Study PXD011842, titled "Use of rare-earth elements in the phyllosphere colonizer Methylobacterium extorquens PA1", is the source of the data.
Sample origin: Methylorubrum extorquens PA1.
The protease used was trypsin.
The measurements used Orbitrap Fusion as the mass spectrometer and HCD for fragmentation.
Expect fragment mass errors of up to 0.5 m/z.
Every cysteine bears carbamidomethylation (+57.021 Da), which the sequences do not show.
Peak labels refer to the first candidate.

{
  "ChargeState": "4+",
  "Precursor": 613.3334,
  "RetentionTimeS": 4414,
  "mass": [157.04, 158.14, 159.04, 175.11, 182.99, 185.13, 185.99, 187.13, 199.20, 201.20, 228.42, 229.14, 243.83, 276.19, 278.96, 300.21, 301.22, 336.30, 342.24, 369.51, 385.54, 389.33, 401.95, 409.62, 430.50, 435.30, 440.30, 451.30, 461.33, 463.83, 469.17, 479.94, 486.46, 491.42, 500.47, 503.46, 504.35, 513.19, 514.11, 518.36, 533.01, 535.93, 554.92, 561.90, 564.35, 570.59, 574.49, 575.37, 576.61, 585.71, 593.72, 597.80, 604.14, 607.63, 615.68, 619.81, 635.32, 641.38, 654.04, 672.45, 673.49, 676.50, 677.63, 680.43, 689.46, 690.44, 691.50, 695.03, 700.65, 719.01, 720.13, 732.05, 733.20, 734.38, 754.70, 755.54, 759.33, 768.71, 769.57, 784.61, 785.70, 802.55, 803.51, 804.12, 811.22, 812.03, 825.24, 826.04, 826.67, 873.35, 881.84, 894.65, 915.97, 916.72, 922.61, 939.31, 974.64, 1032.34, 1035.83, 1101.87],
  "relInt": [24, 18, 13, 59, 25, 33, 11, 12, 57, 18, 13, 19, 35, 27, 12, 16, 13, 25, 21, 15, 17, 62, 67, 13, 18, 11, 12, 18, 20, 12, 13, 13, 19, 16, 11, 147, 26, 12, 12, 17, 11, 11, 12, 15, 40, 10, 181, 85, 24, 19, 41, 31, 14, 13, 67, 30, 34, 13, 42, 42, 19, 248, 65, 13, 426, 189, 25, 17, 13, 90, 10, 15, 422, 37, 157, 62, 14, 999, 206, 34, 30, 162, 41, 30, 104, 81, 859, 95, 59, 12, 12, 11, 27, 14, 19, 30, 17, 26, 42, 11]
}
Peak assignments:
| m/z | ion |
|---|---|
| 175.11 | y1 |
| 276.19 | y2 |
| 389.33 | y3 |
| 503.46 | y4 |
| 574.49 | y5 |
| 689.46 | y6 |
| 802.55 | y7 |
| 401.95 | y7^2 |
| 676.50 | b12^2 |
| 733.20 | b13^2 |
| 768.71 | b14^2 |
| 825.24 | b15^2 |
| 939.31 | b17^2 |
| 784.61 | y7-H2O |
| 504.35 | y4 isotope |
| 575.37 | y5 isotope |
| 690.44 | y6 isotope |
| 803.51 | y7 isotope |
Sequence: LNDRDPQRIDAGLALIDANLTR
Estimated confidence: 99%
Competing matches: none
Modifications: none; Calculated monoisotopic mass: 2449.3037 Da; Error: +0.3 ppm; Intensity explained: 63%; Cleavages seen: 10 of 21; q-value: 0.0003; From protein: 3-hydroxybutyryl-CoA dehydrogenase (hbdA, A0A1P8QWF7); Protein positions: 33-54; Organism: Methylorubrum extorquens; Residues the ladder does not order: L1-G12